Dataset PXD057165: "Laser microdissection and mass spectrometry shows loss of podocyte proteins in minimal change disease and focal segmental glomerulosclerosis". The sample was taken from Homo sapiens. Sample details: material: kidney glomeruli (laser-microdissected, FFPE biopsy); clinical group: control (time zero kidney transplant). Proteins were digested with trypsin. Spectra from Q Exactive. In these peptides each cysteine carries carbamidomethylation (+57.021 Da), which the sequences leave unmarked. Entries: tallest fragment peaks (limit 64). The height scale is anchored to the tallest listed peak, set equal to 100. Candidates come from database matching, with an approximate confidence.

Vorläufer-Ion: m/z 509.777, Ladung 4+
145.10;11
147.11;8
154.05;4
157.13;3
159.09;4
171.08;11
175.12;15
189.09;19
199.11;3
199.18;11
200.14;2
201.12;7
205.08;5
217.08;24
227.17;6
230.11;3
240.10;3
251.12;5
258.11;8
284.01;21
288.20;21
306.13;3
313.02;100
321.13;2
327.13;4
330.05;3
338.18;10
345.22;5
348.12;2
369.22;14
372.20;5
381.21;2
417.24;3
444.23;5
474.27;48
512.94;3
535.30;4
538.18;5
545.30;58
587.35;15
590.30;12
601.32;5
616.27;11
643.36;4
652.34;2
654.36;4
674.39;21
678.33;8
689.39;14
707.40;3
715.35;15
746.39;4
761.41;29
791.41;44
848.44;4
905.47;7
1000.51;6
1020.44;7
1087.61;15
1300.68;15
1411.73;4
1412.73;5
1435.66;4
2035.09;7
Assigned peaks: none made
Leading candidate: not identified
Neutral mass: 2035.079 Da